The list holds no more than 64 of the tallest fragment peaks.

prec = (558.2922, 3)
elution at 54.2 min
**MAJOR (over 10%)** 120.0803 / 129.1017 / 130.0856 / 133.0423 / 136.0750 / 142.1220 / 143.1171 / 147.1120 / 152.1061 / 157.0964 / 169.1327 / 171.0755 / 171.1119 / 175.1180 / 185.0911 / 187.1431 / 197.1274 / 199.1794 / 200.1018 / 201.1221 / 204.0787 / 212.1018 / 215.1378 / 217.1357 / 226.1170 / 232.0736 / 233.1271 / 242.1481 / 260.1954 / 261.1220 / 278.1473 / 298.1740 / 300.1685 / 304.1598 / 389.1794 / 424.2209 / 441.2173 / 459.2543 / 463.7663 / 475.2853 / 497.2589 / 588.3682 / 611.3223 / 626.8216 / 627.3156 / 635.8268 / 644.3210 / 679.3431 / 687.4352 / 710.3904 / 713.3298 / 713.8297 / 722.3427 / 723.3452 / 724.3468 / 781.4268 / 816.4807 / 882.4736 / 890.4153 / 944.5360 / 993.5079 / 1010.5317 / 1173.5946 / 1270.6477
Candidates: {"LTTSPYQTAVGLHER": "confident"}
Formula: C73H117N21O24
Theoretical neutral mass: 1671.8580 Da
Intensity explained: 63%
Backbone bonds with an ion: 12 of 14
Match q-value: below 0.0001
Source protein: Engulfment and cell motility 1 (ELMO1, A0A671UG74)
Taxon: Sparus aurata
Measured neutral mass: 1671.855 Da
Fragment ions:
  129.1017 VG-CO internal
  136.0750 imm. Y
  143.1171 AV-CO internal
  157.0964 VG internal
  171.1119 AV internal
  175.1180 y1
  185.0911 SP internal
  187.1431 a2
  197.1274 b2-H2O
  215.1378 b2
  233.1271 PY-CO internal
  261.1220 PY internal
  298.1740 b3-H2O
  304.1598 y2
  389.1794 PYQ internal
  441.2173 y3
  497.2589 y9-NH3^2
  611.3223 y5
  626.8216 y11-H2O^2
  627.3156 y11-NH3^2
  635.8268 y11^2
  679.3431 y12^2
  710.3904 y6
  781.4268 y7
  882.4736 y8
  993.5079 y9-NH3
  1010.5317 y9
  1173.5946 y10
  1270.6477 y11

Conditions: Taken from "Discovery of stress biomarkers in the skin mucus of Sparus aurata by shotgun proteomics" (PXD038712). Sample: Sparus aurata. Recorded for this sample: material: skin mucus; treatment: hypoxia. Proteolysis was carried out with trypsin. The instrument in this experiment was Q Exactive.